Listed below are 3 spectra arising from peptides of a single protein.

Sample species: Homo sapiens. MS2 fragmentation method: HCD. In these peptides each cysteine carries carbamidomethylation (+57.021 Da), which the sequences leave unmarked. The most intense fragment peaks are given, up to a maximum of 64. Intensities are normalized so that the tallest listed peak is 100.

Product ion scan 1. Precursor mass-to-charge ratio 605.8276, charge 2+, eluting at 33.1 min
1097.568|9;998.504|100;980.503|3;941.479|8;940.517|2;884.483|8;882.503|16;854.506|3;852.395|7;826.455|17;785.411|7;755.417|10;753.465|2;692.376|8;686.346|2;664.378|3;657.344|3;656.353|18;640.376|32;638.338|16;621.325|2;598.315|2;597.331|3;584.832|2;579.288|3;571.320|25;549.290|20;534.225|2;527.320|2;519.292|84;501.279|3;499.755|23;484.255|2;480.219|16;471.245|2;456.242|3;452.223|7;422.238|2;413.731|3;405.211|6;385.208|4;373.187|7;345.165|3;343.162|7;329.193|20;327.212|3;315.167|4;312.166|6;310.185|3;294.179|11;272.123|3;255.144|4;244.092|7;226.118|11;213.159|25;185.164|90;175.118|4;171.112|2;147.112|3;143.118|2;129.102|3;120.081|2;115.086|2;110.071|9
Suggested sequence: LVGDAVHPQFK, 0.90
Interpreted peaks: 110.071 immonium H | 120.081 immonium F | 129.102 y1-H2O | 143.118 internal AV-CO | 147.112 y1 | 171.112 internal AV | 185.164 a2 | 213.159 b2 | 226.118 internal PQ | 244.092 internal GDA | 272.123 internal VGD | 294.179 y2 | 343.162 internal VGDA | 373.187 internal PQF | 385.208 b4 | 405.211 y3-NH3 | 413.731 y7^2 | 422.238 y3 | 456.242 b5 | 471.245 y8^2 | 499.755 y9^2 | 501.279 y4-H2O | 519.292 y4 | 549.290 y10^2 | 656.353 y5 | 664.378 a7 | 692.376 b7 | 755.417 y6 | 826.455 y7 | 941.479 y8 | 998.504 y9 | 1097.568 y10

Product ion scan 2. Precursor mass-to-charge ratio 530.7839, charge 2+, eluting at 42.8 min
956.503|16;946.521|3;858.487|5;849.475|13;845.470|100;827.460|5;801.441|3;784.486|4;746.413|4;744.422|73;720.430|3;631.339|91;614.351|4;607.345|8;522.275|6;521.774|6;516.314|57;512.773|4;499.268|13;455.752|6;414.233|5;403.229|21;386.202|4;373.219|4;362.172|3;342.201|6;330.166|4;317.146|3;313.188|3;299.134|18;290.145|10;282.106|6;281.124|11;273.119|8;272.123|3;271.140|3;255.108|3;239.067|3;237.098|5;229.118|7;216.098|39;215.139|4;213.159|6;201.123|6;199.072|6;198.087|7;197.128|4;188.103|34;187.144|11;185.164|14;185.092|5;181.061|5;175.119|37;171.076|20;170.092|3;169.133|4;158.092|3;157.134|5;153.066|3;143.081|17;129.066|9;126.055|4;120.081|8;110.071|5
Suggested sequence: NTTLDLLDR, 0.99
Interpreted peaks: 158.092 y1-NH3 | 175.119 y1 | 187.144 internal TL-CO | 188.103 a2 | 197.128 internal TL-H2O | 198.087 b2-H2O | 199.072 b2-NH3 | 201.123 internal LD-CO | 215.139 internal TL | 216.098 b2 | 229.118 internal LD | 273.119 y2-NH3 | 290.145 y2 | 299.134 b3-H2O | 317.146 b3 | 330.166 internal TLD | 342.201 internal LDL | 386.202 y3-NH3 | 403.229 y3 | 414.233 y7-H2O^2 | 516.314 y4 | 521.774 prec-H2O^2 | 522.275 prec-NH3^2 | 631.339 y5 | 744.422 y6 | 827.460 y7-H2O | 845.470 y7 | 946.521 y8

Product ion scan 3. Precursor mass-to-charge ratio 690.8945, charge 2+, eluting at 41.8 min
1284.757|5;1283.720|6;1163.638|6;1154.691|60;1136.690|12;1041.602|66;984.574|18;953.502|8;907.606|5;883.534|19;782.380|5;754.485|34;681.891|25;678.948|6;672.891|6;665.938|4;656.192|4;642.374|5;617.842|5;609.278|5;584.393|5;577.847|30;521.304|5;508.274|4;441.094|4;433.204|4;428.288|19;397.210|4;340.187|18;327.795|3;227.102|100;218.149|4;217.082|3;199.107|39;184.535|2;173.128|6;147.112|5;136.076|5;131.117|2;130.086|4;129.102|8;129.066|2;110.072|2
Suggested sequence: PELGTEGLRPLAK, 0.99
Interpreted peaks: 129.102 y1-H2O | 130.086 y1-NH3 | 147.112 y1 | 199.107 a2 | 218.149 y2 | 227.102 b2 | 340.187 b3 | 397.210 b4 | 428.288 y4 | 521.304 y10^2 | 577.847 y11^2 | 584.393 y5 | 617.842 b12^2 | 642.374 y12^2 | 681.891 prec-H2O^2 | 754.485 y7 | 883.534 y8 | 953.502 b9 | 984.574 y9 | 1041.602 y10 | 1154.691 y11 | 1163.638 b11 | 1283.720 y12

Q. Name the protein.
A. Isochorismatase domain-containing protein 2 (ISOC2, Q96AB3).

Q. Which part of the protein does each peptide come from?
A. PELGTEGLRPLAK (70-82), NTTLDLLDR (117-125), LVGDAVHPQFK (168-178).

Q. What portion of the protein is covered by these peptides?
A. Sequence coverage: 33/205 residues, 16%.